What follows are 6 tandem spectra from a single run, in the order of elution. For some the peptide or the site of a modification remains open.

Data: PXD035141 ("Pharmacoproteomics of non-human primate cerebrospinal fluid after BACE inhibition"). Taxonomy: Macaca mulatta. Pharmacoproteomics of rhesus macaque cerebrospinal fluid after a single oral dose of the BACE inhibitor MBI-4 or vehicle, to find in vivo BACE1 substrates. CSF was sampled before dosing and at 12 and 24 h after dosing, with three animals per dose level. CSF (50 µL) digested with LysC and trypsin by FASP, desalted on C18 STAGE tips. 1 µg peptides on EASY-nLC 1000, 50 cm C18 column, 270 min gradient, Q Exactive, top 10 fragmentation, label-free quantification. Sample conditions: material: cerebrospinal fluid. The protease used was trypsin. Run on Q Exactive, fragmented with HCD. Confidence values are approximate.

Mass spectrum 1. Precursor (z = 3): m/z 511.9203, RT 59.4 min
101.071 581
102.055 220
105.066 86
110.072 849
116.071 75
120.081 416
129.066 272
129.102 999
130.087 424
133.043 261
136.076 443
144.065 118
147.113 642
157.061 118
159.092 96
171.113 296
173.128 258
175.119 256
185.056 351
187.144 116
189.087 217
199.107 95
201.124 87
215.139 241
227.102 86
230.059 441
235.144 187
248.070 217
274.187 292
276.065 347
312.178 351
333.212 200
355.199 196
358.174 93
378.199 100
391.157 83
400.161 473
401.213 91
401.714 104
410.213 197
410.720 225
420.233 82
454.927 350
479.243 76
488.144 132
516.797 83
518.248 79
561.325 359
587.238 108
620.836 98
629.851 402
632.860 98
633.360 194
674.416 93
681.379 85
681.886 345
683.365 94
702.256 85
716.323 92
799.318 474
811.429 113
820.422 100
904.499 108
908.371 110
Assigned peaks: y1 +K (147.11) | y3 +SV (333.21) | y5 +EV (561.33) | y6 +I (674.42) | y8 +ET (904.50) | y9^2 +K (516.80) | y11^2 +PE (629.85) | y11^3 (420.23) | b2 +C[+57.0215]D (276.07) | y1-H2O (129.10) | y1-NH3 (130.09) | y11-H2O^2 (620.84) | a1 (133.04) | a2 (248.07) | int. PEK (355.20) | Imm-E (102.06)
Candidate peptides:
  C[+57.0215]DPEKETIEVSVK (confidence 0.99)

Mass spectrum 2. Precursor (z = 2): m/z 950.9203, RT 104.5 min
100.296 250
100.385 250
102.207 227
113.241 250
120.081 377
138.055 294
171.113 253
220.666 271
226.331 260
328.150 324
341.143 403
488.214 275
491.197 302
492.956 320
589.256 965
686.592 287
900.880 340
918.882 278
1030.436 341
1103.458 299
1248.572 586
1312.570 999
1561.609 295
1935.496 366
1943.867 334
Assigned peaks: y8 (1030.44) | y11 +PNA (1312.57) | b3 +TPE (328.15) | b5 +NF (589.26) | y11-CH4SO (1248.57) | a2 (171.11) | int. PEN (341.14) | int. PENF (488.21) | Imm-F (120.08)
Candidate peptides:
  TPENFPNAGLTM[+15.9949]NYC[+57.0215]R (confidence 0.60)
  something unlisted (confidence 0.40)

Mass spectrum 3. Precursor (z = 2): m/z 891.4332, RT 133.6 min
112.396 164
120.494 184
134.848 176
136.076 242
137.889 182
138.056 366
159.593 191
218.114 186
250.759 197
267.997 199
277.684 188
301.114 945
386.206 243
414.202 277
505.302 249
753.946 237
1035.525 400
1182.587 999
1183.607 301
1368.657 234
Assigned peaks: y5 (505.30) | y10 (1035.53) | y11 +F (1182.59) | y12 +W (1368.66) | b3 +GEN (301.11) | b4 +L (414.20)
Candidate peptides:
  GENLWFSTQVDSVATK (confidence 0.90)

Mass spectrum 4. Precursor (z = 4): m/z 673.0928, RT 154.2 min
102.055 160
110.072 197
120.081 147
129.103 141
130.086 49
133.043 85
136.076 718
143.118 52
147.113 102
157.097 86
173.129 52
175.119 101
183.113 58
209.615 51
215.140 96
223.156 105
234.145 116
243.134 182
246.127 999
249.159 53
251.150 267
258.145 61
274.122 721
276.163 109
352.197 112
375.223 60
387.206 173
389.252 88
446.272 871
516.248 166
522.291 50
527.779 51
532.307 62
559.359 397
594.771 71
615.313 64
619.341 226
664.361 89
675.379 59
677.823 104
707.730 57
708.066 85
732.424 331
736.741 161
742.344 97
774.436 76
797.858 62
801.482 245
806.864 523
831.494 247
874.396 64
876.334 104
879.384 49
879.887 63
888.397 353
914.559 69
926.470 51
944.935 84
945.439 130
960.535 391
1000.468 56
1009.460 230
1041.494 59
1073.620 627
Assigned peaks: y1 +R (175.12) | y2 +T (276.16) | y3 +I (389.25) | y4 +G (446.27) | y5 +L (559.36) | y7 +EI (801.48) | y8 +L (914.56) | b2 +HL (251.15) | b3 +T (352.20) | b12^2 (677.82) | b13^2 +E (742.34) | b14^2 +E (806.86) | b15^2 +Y (888.40) | b16^2 +L (944.94) | b17^2 +E (1009.46) | b14-H2O^2 (797.86) | b15-H2O^2 (879.38) | b15-NH3^2 (879.89) | a2 (223.16) | int. LT (215.14) | int. LE (243.13) | Imm-E (102.06) | Imm-H (110.07) | Imm-F (120.08) | Imm-Y (136.08) | b16^2 isotope (945.44)
Candidate peptides:
  HLTPTGREFEGEEEYLEILGITR (confidence 0.99)

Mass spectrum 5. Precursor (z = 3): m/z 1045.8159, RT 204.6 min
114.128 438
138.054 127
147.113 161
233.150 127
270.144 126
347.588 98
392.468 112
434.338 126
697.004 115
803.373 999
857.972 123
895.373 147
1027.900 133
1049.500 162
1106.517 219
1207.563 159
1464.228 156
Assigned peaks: y1 +K (147.11) | y7 (803.37) | y9 +FV (1049.50) | y10 +G (1106.52) | y11 +T (1207.56)
Candidate peptides:
  YRGDQDATMSILDISMMTGFVPDTDDLK (confidence 0.60)
  something unlisted (confidence 0.40)

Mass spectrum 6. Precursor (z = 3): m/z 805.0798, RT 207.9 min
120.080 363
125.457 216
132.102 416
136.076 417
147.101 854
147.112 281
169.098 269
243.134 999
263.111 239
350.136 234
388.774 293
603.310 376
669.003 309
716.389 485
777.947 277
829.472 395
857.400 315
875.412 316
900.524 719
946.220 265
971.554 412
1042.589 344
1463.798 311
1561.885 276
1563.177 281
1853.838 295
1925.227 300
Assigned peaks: y1 +I (132.10) | y5 (603.31) | y6 +L (716.39) | y7 +L (829.47) | y8 +A (900.52) | y9 +A (971.55) | y10 +A (1042.59) | b8 (875.41) | y2-H2O (243.13) | y15-H2O (1463.80) | b8-H2O (857.40) | int. PA (169.10)
Candidate peptides:
  SLTEEMALGEPAAAAAALLRGEEI (confidence 0.90)